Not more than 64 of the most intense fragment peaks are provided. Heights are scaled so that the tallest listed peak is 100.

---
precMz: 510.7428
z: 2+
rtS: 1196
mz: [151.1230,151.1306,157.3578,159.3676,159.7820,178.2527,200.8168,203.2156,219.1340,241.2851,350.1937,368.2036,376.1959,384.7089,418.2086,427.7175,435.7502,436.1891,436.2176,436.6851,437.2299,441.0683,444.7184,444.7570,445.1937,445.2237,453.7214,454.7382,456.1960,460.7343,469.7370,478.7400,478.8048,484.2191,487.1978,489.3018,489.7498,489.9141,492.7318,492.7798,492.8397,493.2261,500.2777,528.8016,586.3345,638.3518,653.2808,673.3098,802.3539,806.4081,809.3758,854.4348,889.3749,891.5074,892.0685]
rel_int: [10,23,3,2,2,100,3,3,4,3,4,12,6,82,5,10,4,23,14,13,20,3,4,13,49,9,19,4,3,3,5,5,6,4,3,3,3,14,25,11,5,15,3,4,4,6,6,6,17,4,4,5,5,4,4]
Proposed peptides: {"NPRTGM(ox)ESL": "high, 99%"}
PTMs: oxidation on M6; Monoisotopic mass: 1019.4706 Da; Mass error: +0.4 ppm; Bond coverage: 6 of 8; Taxon: Homo sapiens; Neutral mass: 1019.471 Da; Residues the ladder does not order: T4-M6
Interpreted peaks:
219.1340  y2
350.1937  b3-H2O
368.2036  b3
436.1891  b8-H2O++
436.6851  b8-NH3++
444.7184  y8-H2O++
445.1937  b8++
453.7214  y8++
478.7400  precursor-CH4SO++
653.2808  y6
673.3098  b6
802.3539  b7
809.3758  y7
889.3749  b8

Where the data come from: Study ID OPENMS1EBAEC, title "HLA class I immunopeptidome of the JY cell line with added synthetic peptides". Organism: Homo sapiens. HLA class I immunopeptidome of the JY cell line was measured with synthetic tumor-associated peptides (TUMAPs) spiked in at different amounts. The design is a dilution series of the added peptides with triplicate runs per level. Sample details: strain: JY cell line. Was there a digestion step? No, the peptides were measured without protease treatment. Ion dissociation was performed by CID.